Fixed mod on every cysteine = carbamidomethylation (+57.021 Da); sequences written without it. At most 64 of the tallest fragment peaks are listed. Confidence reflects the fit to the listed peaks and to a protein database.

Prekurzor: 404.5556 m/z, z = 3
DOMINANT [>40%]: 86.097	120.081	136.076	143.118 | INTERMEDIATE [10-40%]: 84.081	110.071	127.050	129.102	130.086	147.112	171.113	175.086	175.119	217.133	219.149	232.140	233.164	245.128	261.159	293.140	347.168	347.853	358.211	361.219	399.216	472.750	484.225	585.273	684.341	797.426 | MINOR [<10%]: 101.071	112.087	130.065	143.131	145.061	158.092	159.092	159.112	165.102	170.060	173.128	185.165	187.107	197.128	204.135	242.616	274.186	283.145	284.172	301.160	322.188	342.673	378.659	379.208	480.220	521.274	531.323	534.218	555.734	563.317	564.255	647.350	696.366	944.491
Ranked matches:
#1 GIPFLVTHDGR - confident, 99%
Molecular formula: C55H86N16O15; Precursor error: -0.7 ppm; Intensity explained: 67%; Bonds covered: 9 of 10; Species: Nasonia vitripennis; Observed mass: 1210.645 Da
Assignments:
L/I immonium: 86.097
H immonium: 110.071
R-NH3 immonium: 112.087
F immonium: 120.081
a2: 143.118
y1-NH3: 158.092
b2: 171.113
y1: 175.119
int. PF-CO: 217.133
y2: 232.140
int. FL-CO: 233.164
y4^2: 242.616
int. PF: 245.128
int. FL: 261.159
y5^2: 293.140
y6^2: 342.673
y3: 347.168
y9^3: 347.853
int. IPF: 358.211
y7^2: 399.216
y8^2: 472.750
y4: 484.225
y9^2: 521.274
y5: 585.273
y6: 684.341
y7: 797.426
y8: 944.491

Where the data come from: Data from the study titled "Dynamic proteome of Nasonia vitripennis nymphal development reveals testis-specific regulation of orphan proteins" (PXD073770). In terms of species, the sample is from Nasonia vitripennis. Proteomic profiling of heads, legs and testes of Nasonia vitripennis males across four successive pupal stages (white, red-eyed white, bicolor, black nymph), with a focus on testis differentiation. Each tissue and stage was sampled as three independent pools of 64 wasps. Digest: trypsin. Instrument of acquisition: Q Exactive HF.